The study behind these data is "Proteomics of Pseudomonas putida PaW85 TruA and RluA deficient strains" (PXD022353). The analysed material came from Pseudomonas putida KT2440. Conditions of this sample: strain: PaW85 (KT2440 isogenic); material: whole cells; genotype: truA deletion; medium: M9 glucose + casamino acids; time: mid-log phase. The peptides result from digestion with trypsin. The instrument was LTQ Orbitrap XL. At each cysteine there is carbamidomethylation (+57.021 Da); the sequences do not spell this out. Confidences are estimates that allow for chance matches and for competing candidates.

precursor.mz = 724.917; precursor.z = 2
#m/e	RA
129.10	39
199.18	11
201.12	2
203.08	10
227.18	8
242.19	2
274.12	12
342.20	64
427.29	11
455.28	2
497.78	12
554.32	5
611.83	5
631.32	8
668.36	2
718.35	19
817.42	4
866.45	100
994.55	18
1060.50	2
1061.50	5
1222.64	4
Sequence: ILDIKPESLHQR
P(correct): 90%
Other candidates: none found
Calculated monoisotopic mass: 1447.8147 Da
Share of listed intensity explained: 71%
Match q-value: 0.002
Protein match: Fructose-1,6-bisphosphatase class 1 (fbp, Q88CY9)
Precursor neutral mass: 1447.819 Da
Order not fixed by the main ion series: P6-R12
What each peak is:
ion	m/z
a2	199.18
internal-SL	201.12
b2	227.18
internal-IK	242.19
b3	342.20
a4	427.29
b4	455.28
y8++	497.78
y9++	554.32
y10++	611.83
y11++	668.36
y7	866.45
y8	994.55
y10	1222.64
Probably co-isolated: AMALDQVSPGNTSR, 2+, precursor 723.85. Ions: b2 203.08, b3 274.12, y6 631.32, y7 718.35, y8 817.42, y10 1060.50